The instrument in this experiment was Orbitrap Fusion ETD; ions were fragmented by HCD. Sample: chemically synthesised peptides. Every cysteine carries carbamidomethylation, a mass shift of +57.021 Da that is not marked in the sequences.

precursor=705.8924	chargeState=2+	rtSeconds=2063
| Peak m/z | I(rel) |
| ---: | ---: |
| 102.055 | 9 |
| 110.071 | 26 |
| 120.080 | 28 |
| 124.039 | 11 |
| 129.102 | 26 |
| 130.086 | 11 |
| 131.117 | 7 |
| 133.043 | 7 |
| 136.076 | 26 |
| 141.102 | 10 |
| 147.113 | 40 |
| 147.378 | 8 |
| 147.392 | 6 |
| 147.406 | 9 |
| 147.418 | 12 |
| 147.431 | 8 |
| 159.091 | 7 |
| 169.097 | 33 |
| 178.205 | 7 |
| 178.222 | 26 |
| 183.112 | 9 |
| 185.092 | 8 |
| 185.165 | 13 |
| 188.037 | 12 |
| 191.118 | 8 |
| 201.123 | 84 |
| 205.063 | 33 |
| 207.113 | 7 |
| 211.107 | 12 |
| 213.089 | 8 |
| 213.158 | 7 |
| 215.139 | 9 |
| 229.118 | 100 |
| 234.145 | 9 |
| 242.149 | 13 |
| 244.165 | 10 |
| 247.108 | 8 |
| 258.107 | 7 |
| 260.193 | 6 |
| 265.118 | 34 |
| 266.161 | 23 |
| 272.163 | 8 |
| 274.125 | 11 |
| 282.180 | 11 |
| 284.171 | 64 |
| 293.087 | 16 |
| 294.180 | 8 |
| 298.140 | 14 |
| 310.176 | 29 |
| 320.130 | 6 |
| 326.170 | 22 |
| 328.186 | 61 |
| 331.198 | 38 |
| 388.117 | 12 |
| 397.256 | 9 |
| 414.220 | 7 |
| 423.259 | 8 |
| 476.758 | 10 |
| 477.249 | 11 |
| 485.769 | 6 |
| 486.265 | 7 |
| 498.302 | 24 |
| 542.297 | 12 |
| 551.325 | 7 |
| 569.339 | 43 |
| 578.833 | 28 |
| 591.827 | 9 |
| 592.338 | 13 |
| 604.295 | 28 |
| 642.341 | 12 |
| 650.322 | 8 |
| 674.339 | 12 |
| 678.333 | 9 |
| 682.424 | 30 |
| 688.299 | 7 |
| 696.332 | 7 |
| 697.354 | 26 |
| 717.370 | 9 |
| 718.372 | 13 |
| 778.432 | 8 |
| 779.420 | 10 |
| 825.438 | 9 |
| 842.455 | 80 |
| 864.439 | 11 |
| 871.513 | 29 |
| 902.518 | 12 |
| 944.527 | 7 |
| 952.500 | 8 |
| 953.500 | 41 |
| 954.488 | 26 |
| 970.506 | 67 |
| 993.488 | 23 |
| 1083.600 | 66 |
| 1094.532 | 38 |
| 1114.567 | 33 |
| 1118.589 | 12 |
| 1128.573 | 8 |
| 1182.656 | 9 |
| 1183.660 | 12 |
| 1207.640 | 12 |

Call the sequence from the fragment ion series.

The precursor appears at m/z 705.8924 with charge 2+; its neutral mass is 1409.770 Da.

Stepping through the y ions from the C-terminus, beginning from water plus a proton (19.018):
y1 147.113: +128.095 = K
y2 284.171: +137.058 = H
y3 397.256: +113.085 = L/I
y4 498.302: +101.046 = T
y6 682.424: +184.122 = a gap, perhaps A + L/I
y8 970.506: +288.082 = a gap, perhaps C(+57.02) + Q
y9 1083.600: +113.094 = L/I
y10 1182.656: +99.056 = V
Step from the last y ion to MH+: 228.12 = a gap, perhaps D + L/I, or E + V

b series, read from the N-terminus, starting from a proton (1.007):
b2 229.118: +228.111 = a gap, perhaps D + L/I, or E + V, or M + P
b3 328.186: +99.068 = V
b5 569.339: +241.153 = a gap, perhaps L/I + Q
b7 842.455: +273.116 = a gap, perhaps C(+57.02) + L/I, or S + W

Between the cleavages of b 569.339 and y 970.506, by the precursor mass: 128.06 = Q
Between the cleavages of b 569.339 and y 682.424, by the precursor mass: 160.02 = C(+57.02)
Between the cleavages of b 842.455 and y 682.424, by the precursor mass: 113.09 = L/I
Between the cleavages of b 842.455 and y 498.302, by the precursor mass: 71.03 = A

Reading, N- to C-terminus: [228.111 Da]VLQCLATLHK (unresolved stretches are given as masses). Leu and Ile weigh the same, so both are written L.

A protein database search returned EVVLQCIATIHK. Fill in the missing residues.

228.111 Da is EV, whose residues add up to 228.111.
Peptide mass: 1409.770 Da (calculated).

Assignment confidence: 0.99
Assigned peaks:
147.11 y1
284.17 y2
397.26 y3
498.30 y4
682.42 y6
970.51 y8
485.77 y8++
1083.60 y9
542.30 y9++
1182.66 y10
591.83 y10++
229.12 b2
328.19 b3
569.34 b5
842.46 b7
129.10 y1-H2O
130.09 y1-NH3
266.16 y2-H2O
952.50 y8-H2O
953.50 y8-NH3
476.76 y8-H2O++
477.25 y8-NH3++
211.11 b2-H2O
310.18 b3-H2O
423.26 b4-H2O
551.33 b5-H2O
825.44 b7-NH3
102.06 a1
201.12 a2
185.17 internal VL-CO
213.16 internal VL
215.14 internal TI
242.15 internal LQ
274.13 internal CI
110.07 immonium H
133.04 immonium C(cam)
486.27 y8++ M+1
592.34 y10++ M+1
954.49 y8-NH3 M+1
1183.66 y10 M+1